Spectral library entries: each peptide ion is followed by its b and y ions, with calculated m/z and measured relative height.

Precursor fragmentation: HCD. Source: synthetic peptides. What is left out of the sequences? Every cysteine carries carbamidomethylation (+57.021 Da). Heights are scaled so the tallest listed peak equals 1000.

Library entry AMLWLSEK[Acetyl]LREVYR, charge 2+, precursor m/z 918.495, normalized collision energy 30
175.119/1000 <y1>
203.085/510 <b2>
316.169/570 <b3>
338.182/130 <y2>
437.251/350 <y3>
502.248/180 <b4>
503.296/510 <y7 2+>
566.293/130 <y4>
611.333/100 <y9 2+>
615.332/130 <b5>
760.915/100 <y11 2+>
817.457/400 <y12 2+>
1399.740/110 <b11>
1498.809/140 <b12>
1661.872/550 <b13>

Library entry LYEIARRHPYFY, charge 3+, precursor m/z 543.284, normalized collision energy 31
182.081/80 <y1>
277.155/60 <b2>
329.150/60 <y2>
520.293/40 <b8 2+>
555.286/30 <y8 2+>
589.266/20 <y4>
611.828/130 <y9 2+>
650.352/180 <b10 2+>
676.349/1000 <y10 2+>
723.886/120 <b11 2+>
757.881/910 <y11 2+>

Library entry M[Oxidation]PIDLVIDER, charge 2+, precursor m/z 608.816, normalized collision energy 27
175.119/90 <y1>
245.095/270 <b2>
304.162/1000 <y2>
358.180/400 <b3>
419.188/180 <y3>
473.206/120 <b4>
486.772/20 <y8 2+>
532.273/490 <y4>
535.298/210 <y9 2+>
586.291/140 <b5>
631.341/590 <y5>
685.359/130 <b6>
744.425/300 <y6>
798.443/30 <b7>
859.452/840 <y7>
913.470/150 <b8>
972.536/380 <y8>
1069.589/200 <y9>

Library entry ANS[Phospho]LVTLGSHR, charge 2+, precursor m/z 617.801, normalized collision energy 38
175.119/370 <y1>
186.087/160 <b2>
312.178/60 <y2>
353.086/70 <b3>
399.210/30 <y3>
456.231/400 <y4>
569.315/300 <y5>
670.363/1000 <y6>
769.432/560 <y7>
882.516/140 <y8>

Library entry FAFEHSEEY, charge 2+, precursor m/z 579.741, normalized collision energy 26
182.081/920 <y1>
219.113/590 <b2>
311.124/90 <y2>
424.682/50 <b7 2+>
470.688/50 <y7 2+>
489.204/190 <b8 2+>
632.283/100 <b5>
664.257/160 <y5>
719.315/70 <b6>
793.300/70 <y6>
848.357/370 <b7>
940.368/970 <y7>
977.400/1000 <b8>
1011.405/370 <y8>

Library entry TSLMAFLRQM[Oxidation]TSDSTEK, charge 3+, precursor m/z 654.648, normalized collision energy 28
147.113/60 <y1>
189.087/180 <b2>
276.155/10 <y2>
302.171/120 <b3>
433.212/10 <b4>
464.235/70 <y4>
504.249/10 <b5>
598.302/10 <b10 2+>
599.772/90 <y10 2+>
656.314/170 <y11 2+>
666.294/10 <y6>
729.848/410 <y12 2+>
765.367/1000 <y13 2+>
767.342/30 <y7>
830.887/860 <y14 2+>
887.429/450 <y15 2+>
930.945/90 <y16 2+>

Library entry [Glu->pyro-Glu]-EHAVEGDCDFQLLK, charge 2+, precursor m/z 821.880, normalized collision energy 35
147.113/130 <y1>
249.098/980 <b2>
260.197/120 <y2>
320.135/1000 <b3>
373.281/80 <y3>
419.204/250 <b4>
501.340/50 <y4>
548.246/130 <b5>
605.268/20 <b6>
648.408/70 <y5>
720.295/50 <b7>
763.435/20 <y6>
880.325/20 <b8>
923.466/50 <y7>
995.352/110 <b9>
1038.492/20 <y8>
1095.514/110 <y9>
1142.421/40 <b10>
1224.557/90 <y10>
1270.479/40 <b11>
1323.625/40 <y11>
1394.662/30 <y12>

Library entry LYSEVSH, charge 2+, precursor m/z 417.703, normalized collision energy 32
156.077/950 <y1>
243.109/1000 <y2>
277.155/80 <b2>
342.177/260 <y3>
364.187/10 <b3>
471.220/60 <y4>
558.252/640 <y5>
721.315/170 <y6>

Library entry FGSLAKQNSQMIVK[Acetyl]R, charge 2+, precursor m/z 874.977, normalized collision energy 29
175.119/320 <y1>
205.097/140 <b2>
292.129/440 <b3>
345.224/300 <y2>
405.213/80 <b4>
444.293/320 <y3>
476.250/220 <b5>
557.377/150 <y4>
604.345/70 <b6>
637.356/500 <y10 2+>
672.874/280 <y11 2+>
688.417/170 <y5>
729.417/110 <y12 2+>
732.404/220 <b7>
772.932/50 <y13 2+>
801.443/50 <y14 2+>
816.476/170 <y6>
846.447/40 <b8>
903.508/300 <y7>
1017.551/800 <y8>
1145.609/1000 <y9>
1273.704/520 <y10>
1305.662/40 <b12>
1344.742/360 <y11>
1404.730/60 <b13>

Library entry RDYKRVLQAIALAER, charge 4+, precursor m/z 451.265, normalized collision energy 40
175.119/480 <y1>
244.645/30 <y4 2+>
272.135/250 <b2>
304.162/110 <y2>
360.201/100 <b5 2+>
375.199/600 <y3>
409.735/30 <b6 2+>
435.199/20 <b3>
466.277/140 <b7 2+>
488.283/520 <y4>
500.300/20 <b13 3+>
530.307/670 <b8 2+>
543.314/230 <b14 3+>
559.320/1000 <y5>
563.294/20 <b4>
565.825/620 <b9 2+>
622.367/140 <b10 2+>
657.886/70 <b11 2+>
672.404/50 <y6>
743.441/20 <y7>

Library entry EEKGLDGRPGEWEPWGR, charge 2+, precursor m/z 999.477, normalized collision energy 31
175.119/110 <y1>
232.140/20 <y2>
418.220/10 <y3>
444.209/20 <b4>
515.273/370 <y4>
635.310/10 <y10 2+>
644.315/10 <y5>
663.821/1000 <y11 2+>
672.320/80 <b6>
721.334/40 <y12 2+>
806.387/70 <y14 2+>
830.394/110 <y6>
870.434/270 <y15 2+>
885.442/90 <b8>
934.956/130 <y16 2+>
959.437/20 <y7>
1016.458/10 <y8>
1113.511/240 <y9>
1168.559/60 <b11>
1326.634/80 <y11>
1354.639/30 <b12>
1483.681/170 <b13>
1823.835/20 <b16>

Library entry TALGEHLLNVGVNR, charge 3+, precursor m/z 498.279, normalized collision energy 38
173.092/470 <b2>
175.119/210 <y1>
286.176/10 <b3>
289.162/110 <y2>
305.153/20 <b6 2+>
343.198/10 <b4>
388.230/100 <y3>
445.252/700 <y4>
511.299/230 <y9 2+>
544.320/260 <y5>
604.331/70 <y11 2+>
609.299/80 <b6>
658.363/680 <y6>
660.873/90 <y12 2+>
696.391/30 <y13 2+>
722.383/60 <b7>
771.447/1000 <y7>
835.467/30 <b8>
884.531/620 <y8>
949.510/40 <b9>
1021.590/80 <y9>
1207.654/30 <y11>